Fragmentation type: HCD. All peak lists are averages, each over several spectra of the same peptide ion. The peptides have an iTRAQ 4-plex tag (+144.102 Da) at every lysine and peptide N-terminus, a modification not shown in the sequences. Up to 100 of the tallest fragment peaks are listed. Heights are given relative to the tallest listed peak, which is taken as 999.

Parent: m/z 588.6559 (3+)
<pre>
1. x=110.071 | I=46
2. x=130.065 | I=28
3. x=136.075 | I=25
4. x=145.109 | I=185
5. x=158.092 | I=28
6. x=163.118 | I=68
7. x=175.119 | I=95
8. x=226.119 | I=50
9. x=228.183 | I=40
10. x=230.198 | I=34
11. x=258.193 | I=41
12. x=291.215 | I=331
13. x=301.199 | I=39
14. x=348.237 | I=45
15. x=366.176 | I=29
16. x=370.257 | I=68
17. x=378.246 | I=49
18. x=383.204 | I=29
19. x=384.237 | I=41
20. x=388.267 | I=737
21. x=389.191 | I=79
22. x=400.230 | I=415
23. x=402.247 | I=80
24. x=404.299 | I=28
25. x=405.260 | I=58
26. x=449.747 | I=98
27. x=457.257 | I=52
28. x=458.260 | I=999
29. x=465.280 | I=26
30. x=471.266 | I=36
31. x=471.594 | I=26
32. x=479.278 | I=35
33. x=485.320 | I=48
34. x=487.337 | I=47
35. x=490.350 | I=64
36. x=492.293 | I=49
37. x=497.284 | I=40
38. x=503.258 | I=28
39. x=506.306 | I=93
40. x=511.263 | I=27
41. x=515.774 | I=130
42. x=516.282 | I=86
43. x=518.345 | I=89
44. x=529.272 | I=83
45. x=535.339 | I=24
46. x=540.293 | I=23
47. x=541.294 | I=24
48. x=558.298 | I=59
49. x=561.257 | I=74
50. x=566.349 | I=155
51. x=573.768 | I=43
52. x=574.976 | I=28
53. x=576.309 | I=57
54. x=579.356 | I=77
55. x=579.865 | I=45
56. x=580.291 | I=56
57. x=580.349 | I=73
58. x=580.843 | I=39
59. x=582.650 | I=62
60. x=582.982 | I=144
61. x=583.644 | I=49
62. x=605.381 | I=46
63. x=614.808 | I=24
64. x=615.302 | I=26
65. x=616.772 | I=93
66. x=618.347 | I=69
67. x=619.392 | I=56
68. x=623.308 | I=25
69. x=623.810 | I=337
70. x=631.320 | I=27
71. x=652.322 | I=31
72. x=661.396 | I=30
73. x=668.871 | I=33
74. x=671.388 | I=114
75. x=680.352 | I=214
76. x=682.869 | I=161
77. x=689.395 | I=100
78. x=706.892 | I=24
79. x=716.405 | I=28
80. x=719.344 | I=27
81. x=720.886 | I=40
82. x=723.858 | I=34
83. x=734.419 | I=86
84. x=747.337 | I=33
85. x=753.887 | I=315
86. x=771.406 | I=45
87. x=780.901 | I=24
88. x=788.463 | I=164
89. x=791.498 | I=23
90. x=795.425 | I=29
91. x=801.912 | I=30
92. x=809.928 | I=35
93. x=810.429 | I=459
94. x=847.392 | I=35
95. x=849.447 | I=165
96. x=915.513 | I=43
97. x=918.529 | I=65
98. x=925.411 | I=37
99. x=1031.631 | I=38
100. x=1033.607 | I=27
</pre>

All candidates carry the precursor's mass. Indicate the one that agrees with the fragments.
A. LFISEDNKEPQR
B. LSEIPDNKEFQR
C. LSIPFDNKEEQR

A, peptide LFISEDNKEPQR. Matched b and y ions stand at 19 for A, 4 for B and 5 for C.

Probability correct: 99%
Fragment assignments:
intact tag	145.109
y(1)-NH3+	158.092
y(1)+	175.119
internal PQ	226.119
a(1)+	230.198
b(1)+	258.193
y(3)-NH3+	383.204
internal KE-H2O	384.237
y(3)+	400.230
internal KE	402.247
b(2)+	405.260
y(6)-NH3++	449.747
y(6)++	458.260
a(3)+	490.350
y(4)-H2O+	511.263
y(7)++	515.774
internal NKE	516.282
b(3)+	518.345
y(4)+	529.272
y(8)++	580.291
parent-H2O+++	582.650
parent-NH3+++	582.982
b(4)+	605.381
y(9)-H2O++	614.808
y(9)-NH3++	615.302
b(8)++	618.347
y(9)++	623.810
internal EDNK	631.320
y(10)++	680.352
b(9)++	682.869
b(5)-H2O+	716.405
b(5)+	734.419
y(11)++	753.887
b(11)++	795.425
b(6)+	849.447
y(6)+	915.513